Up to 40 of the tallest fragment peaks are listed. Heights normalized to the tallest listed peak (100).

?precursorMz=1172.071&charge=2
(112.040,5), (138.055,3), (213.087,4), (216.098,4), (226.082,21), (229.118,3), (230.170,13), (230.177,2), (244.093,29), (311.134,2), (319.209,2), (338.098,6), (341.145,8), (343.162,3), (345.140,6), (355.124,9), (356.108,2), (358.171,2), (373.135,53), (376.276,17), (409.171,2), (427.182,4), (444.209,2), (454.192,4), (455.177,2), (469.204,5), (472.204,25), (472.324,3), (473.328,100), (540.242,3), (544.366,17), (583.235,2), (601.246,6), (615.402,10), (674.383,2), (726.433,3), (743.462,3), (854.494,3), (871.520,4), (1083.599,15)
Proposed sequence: [+42.0106]-SNEVETSATNGQPDQQAAPK[+229.1629]
Match confidence: 0.99
Matched intensity: 91%
Protein: Disabled homolog 2 (DAB2, P98082)
Precursor neutral mass: 2342.127 Da
What each peak is: 376.276 [y1], 473.328 [y2], 544.366 [y3], 615.402 [y4], 743.462 [y5], 871.520 [y6], 1083.599 [y8], 244.093 [b2], 373.135 [b3], 472.204 [b4], 601.246 [b5], 726.433 [y5-17], 854.494 [y6-17], 226.082 [b2-18], 355.124 [b3-18], 356.108 [b3-17], 454.192 [b4-18], 455.177 [b4-17], 583.235 [b5-18], 216.098 [a2], 345.140 [a3], 444.209 [a4], 213.087 [int PD], 229.118 [int EV], 341.145 [int QPD], 343.162 [int NEV], 469.204 [int QPDQ], 540.242 [int PDQQA], 230.170 [whole tag]

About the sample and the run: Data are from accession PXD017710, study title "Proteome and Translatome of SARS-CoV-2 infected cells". Sample source (organism): Homo sapiens. Sample details: run type: fraction series; material: cells; fraction: 1. The protease here was trypsin. Fragmentation was carried out by HCD, with Q Exactive HF as the instrument.